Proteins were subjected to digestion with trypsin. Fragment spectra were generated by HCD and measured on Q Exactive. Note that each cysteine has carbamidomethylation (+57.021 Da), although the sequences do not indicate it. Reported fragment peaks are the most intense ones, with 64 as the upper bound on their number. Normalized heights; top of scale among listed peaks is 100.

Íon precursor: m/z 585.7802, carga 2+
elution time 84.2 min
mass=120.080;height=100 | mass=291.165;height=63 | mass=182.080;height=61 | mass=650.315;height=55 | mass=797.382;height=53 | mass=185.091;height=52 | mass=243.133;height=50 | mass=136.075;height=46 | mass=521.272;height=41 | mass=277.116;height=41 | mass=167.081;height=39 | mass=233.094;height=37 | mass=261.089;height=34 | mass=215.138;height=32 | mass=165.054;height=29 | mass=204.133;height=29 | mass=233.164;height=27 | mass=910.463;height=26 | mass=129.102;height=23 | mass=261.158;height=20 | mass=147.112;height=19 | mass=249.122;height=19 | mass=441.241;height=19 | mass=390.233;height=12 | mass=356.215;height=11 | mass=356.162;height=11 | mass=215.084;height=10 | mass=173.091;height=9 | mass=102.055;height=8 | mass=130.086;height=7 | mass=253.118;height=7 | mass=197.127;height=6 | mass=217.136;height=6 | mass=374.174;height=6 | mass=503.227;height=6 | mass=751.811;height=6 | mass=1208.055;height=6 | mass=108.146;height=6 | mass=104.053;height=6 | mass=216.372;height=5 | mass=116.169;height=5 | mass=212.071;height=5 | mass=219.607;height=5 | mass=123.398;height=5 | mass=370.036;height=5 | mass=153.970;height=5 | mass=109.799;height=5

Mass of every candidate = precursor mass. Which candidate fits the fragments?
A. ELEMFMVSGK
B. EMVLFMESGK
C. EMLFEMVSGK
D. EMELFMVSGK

C, peptide EMLFEMVSGK. Looking at matched b and y ions, we get 6 for A, 5 for B, 10 for C and 7 for D.

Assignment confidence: firm, 99%
Fragment ions:
- y1, 147.112
- y2, 204.133
- y3, 291.165
- y4, 390.233
- y5, 521.272
- y6, 650.315
- y7, 797.382
- y8, 910.463
- b2, 261.089
- b3, 374.174
- y1-H2O, 129.102
- y1-NH3, 130.086
- b3-H2O, 356.162
- b4-H2O, 503.227
- a1, 102.055
- a2, 233.094
- LF-CO internal, 233.164
- FE-CO internal, 249.122
- LF internal, 261.158
- FE internal, 277.116
- Imm-M, 104.053
- Imm-F, 120.080